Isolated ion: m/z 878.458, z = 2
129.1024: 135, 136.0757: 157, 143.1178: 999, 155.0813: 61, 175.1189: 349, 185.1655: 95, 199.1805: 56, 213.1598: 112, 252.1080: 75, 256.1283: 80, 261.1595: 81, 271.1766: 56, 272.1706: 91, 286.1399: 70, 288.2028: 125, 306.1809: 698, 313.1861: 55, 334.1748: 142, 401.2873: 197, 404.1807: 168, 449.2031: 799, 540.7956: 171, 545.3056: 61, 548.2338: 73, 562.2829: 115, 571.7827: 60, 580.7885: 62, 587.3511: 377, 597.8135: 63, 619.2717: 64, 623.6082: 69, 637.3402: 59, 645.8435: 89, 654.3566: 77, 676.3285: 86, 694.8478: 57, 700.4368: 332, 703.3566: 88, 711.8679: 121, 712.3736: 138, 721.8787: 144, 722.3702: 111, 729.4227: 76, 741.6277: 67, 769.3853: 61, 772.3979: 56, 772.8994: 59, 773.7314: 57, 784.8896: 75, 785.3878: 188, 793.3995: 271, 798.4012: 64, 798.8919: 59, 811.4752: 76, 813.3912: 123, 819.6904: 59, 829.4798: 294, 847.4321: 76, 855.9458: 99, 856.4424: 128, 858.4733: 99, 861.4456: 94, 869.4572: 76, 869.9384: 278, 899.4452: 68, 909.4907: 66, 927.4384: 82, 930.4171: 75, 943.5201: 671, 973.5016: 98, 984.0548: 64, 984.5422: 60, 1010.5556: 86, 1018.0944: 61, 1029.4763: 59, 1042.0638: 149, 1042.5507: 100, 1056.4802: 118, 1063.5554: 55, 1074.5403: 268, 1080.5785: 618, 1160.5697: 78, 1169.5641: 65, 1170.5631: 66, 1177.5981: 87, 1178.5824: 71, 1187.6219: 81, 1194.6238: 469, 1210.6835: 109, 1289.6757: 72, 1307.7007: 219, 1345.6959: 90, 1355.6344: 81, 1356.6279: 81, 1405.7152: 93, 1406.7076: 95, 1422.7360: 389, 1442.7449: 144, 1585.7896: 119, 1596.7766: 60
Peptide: (+57.02)-LYDLNHNEIGELIR
P(correct): 0.70
Neutral mass: 1754.901 Da
Assignments: 175.12 y1; 288.20 y2; 401.29 y3; 587.35 y5; 700.44 y6; 829.48 y7; 943.52 y8; 1080.58 y9; 540.80 y9^2+; 1194.62 y10; 597.81 y10^2+; 1307.70 y11; 654.36 y11^2+; 1422.74 y12; 711.87 y12^2+; 1585.79 y13; 793.40 y13^2+; 334.17 b2; 449.20 b3; 562.28 b4; 676.33 b5; 813.39 b6; 927.44 b7; 1056.48 b8; 1169.56 b9; 1355.63 b11; 271.18 y2-NH3; 811.48 y7-H2O; 1063.56 y9-NH3; 1177.60 y10-NH3; 1289.68 y11-H2O; 645.84 y11-NH3^2+; 1405.72 y12-NH3; 703.36 y12-NH3^2+; 784.89 y13-NH3^2+; 143.12 a1; 306.18 a2; 869.46 parent-H2O^2+; 869.94 parent-NH3^2+; 252.11 internal NH; 136.08 Imm-Y; 712.37 y12^2+ M+1; 1170.56 b9 M+1; 1356.63 b11 M+1; 1406.71 y12-NH3 M+1

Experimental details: The sample material stems from Homo sapiens. The sample: strain: HEK293T; material: cells; treatment: paclitaxel (mitotic arrest); time: mitosis; medium: DMEM with 10% fetal bovine serum; extract: anti-FLAG immunoprecipitation, in-gel digest. Proteolytic enzyme: trypsin. For these measurements the instrument was Q Exactive HF and fragmentation was done by HCD.